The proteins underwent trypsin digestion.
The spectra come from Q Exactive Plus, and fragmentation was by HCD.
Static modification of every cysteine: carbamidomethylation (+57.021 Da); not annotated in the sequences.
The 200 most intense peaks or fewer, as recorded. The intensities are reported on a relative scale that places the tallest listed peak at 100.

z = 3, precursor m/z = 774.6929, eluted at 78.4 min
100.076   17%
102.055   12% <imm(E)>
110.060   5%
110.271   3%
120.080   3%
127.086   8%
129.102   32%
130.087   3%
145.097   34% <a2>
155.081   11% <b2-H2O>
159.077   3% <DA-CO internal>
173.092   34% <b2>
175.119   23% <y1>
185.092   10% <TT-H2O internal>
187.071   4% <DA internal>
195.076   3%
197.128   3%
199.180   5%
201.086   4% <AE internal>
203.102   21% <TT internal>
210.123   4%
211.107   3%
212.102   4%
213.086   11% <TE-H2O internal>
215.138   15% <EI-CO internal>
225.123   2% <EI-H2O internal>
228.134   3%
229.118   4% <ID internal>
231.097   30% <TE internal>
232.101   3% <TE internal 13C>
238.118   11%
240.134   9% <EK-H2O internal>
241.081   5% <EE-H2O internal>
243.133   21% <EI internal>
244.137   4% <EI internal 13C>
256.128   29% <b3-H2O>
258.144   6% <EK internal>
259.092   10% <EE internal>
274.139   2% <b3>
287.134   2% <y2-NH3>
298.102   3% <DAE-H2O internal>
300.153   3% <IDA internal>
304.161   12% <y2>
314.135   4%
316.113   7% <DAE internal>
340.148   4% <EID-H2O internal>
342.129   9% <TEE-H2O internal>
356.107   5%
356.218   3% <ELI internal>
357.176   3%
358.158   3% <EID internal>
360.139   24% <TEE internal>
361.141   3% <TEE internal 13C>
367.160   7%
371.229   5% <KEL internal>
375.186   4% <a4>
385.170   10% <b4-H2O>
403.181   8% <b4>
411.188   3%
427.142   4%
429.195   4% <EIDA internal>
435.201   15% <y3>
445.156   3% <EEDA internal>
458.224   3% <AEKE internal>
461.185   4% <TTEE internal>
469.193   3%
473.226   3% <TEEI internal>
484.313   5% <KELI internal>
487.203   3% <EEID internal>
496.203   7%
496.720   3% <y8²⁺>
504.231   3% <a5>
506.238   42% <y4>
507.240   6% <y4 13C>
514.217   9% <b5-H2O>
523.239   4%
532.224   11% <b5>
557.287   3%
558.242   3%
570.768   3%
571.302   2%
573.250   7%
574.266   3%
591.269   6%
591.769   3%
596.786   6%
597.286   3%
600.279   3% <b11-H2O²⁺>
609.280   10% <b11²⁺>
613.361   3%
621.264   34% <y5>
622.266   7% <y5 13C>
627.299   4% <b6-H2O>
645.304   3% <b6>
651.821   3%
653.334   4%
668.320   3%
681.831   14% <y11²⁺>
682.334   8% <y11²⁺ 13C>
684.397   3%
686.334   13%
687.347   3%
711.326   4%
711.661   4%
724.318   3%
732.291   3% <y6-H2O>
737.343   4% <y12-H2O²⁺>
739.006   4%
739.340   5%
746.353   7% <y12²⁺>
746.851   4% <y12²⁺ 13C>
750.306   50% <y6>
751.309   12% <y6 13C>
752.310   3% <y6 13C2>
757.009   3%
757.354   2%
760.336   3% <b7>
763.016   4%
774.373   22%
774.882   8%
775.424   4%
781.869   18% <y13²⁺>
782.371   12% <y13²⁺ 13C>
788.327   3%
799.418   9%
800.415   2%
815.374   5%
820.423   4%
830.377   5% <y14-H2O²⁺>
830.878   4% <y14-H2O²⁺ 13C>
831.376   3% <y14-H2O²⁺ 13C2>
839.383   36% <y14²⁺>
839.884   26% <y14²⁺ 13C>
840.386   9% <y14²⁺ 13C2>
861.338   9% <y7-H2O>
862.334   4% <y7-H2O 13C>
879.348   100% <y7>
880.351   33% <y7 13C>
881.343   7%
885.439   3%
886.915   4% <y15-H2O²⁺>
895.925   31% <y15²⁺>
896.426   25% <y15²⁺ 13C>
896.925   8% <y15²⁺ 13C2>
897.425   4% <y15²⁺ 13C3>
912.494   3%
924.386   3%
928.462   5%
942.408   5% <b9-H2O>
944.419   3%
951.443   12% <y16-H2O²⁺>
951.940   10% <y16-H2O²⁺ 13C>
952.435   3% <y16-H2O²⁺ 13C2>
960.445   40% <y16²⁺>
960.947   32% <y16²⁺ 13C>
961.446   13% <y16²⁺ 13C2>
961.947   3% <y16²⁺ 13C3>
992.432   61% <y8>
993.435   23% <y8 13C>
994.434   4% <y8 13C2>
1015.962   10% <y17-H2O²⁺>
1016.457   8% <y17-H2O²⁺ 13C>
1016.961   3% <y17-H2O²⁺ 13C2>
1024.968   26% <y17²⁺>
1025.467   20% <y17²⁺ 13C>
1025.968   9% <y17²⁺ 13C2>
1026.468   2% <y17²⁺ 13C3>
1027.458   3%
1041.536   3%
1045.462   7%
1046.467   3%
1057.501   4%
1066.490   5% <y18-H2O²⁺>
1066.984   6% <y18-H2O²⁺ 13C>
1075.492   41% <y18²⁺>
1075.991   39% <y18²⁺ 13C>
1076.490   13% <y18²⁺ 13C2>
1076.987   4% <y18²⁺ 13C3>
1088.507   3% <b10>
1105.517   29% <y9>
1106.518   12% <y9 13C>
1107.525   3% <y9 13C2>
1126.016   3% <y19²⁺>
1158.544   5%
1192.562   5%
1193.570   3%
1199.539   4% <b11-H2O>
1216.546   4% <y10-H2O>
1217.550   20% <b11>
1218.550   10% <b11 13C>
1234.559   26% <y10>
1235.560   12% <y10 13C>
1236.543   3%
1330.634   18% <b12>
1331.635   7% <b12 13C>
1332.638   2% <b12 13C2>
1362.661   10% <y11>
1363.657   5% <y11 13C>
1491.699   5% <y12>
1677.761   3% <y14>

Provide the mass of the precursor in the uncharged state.
The m/z less the proton mass (1.00728), all multiplied by 3, is 2321.057 Da.

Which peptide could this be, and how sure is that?
ATTEEIDAEKELIEEDAMER (almost certain, 99%)

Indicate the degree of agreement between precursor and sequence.
The error is -0.5 ppm relative to the theoretical m/z of 774.6933.